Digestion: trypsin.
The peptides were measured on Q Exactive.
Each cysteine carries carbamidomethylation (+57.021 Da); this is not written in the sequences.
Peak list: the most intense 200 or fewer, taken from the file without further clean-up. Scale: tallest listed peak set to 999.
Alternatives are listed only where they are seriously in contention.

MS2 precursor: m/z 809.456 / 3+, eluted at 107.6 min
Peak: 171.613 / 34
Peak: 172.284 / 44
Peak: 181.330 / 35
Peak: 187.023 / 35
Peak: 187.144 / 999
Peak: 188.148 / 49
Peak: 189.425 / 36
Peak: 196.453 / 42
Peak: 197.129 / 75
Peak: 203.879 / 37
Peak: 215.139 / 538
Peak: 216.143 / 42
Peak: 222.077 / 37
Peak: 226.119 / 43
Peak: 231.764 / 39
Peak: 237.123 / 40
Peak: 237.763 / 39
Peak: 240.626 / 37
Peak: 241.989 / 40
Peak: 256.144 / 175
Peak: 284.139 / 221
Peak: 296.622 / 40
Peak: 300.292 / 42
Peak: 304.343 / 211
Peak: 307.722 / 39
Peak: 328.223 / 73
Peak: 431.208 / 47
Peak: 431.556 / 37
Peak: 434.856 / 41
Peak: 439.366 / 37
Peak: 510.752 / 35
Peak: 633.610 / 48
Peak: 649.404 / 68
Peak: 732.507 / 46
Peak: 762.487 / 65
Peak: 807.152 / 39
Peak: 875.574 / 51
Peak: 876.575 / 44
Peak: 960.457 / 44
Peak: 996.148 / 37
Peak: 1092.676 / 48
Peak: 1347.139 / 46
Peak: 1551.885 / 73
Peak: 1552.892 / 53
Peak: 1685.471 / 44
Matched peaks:
* 649.404 = y5
* 762.487 = y6 +L
* 875.574 = y7 +I
* 1551.885 = y13
* 215.139 = b2 +TI
* 328.223 = b3 +I
* 197.129 = b2-H2O
* 187.144 = a2
* 256.144 = int PW-CO
* 284.139 = int PW
* 431.208 = int PWF
* 188.148 = a2 iso1
* 216.143 = b2 iso1
* 876.575 = y7 iso1
* 1552.892 = y13 iso1
Sequence: TIITYPWFQNSSIILFLNKK
Match probability: 90%
Elemental formula: C118H180N26O29; Bond coverage: 6 of 19